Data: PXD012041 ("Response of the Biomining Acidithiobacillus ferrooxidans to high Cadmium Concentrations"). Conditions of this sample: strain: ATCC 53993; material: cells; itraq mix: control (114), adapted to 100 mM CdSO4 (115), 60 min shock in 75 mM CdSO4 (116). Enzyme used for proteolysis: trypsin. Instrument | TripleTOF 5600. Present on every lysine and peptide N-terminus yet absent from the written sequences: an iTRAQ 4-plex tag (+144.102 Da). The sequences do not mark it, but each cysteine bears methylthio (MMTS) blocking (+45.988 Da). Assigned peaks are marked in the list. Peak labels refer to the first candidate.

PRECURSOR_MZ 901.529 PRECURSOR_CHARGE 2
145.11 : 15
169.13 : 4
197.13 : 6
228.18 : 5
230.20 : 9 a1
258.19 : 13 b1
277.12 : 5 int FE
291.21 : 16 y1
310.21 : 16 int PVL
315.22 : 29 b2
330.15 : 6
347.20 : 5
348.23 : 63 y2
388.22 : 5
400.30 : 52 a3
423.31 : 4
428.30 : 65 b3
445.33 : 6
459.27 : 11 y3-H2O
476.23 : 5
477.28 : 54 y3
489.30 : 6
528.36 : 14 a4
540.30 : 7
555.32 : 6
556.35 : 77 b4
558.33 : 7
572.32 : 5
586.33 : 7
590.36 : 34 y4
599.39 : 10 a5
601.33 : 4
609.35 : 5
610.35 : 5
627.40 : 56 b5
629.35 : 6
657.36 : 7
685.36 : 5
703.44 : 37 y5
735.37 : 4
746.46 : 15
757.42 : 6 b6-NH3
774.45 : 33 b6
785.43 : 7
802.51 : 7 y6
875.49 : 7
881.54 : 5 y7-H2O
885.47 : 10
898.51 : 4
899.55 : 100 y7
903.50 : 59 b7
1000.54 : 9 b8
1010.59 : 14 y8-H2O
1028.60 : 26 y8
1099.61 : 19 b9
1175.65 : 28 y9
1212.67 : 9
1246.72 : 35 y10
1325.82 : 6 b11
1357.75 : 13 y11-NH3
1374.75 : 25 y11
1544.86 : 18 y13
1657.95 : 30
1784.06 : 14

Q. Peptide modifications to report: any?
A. No modification to report.

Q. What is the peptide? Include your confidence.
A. LGIQAFEPVLIEGK
Estimated probability: 99%

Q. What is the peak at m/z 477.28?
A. The peak at m/z 477.28 is assigned to y3, which represents the last 3 residues (EGK), charge 1+.

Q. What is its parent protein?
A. DNA-directed RNA polymerase subunit beta' (rpoC, B7J461), residues 432 to 445.